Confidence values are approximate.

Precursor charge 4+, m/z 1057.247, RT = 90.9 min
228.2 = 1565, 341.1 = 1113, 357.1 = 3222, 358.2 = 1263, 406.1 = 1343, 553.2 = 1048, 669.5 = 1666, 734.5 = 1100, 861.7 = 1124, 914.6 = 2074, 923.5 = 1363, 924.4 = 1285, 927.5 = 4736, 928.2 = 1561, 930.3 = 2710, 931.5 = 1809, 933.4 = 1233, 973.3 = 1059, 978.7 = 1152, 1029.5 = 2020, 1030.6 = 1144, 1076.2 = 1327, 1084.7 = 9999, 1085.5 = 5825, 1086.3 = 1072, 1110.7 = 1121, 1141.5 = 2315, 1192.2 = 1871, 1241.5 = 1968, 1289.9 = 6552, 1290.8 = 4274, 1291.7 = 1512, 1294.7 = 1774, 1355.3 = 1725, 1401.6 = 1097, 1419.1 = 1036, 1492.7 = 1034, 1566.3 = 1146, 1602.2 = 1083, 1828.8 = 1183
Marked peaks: 1084.7 y18^2 | 1289.9 y22^2 | 357.1 b3 | 1141.5 y19^2 | 914.6 y7-NH3 | 1029.5 b17^2 | 1241.5 y21^2 | 1192.2 y20^2 | 669.5 y5 | 228.2 b2 | 1076.2 y18-H2O^2 | 1828.8 y15 | 1566.3 y26^2 | 1401.6 y11 | 1602.2 y27^2 | 553.2 y4-NH3 | 1419.1 y24^2 | 1492.7 y25^2
Proposed sequence: LNEIDFYEAFM[Oxidation]EEPVTIPDKPNSEEEIVN[Deamidated]FVEEHR - uncertain, 50%; LNEIDFYEAFM[Oxidation]EEPVTIPDKPN[Deamidated]SEEEIVNFVEEHR - outside chance, 25%
The fragments leave the site open.
Precursor neutral mass: 4224.959 Da

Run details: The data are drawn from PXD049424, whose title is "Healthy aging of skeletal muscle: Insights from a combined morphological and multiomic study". Material from Homo sapiens was analysed. Experimental condition: material: skeletal muscle biopsy; clinical group: healthy (no neuromuscular disorder); extract: whole tissue protein lysate, tryptic digest. Protease for the digest: trypsin. Spectra from Orbitrap Fusion Lumos, fragmentation method HCD. Fragment masses are of low resolution, good to about 0.5 m/z.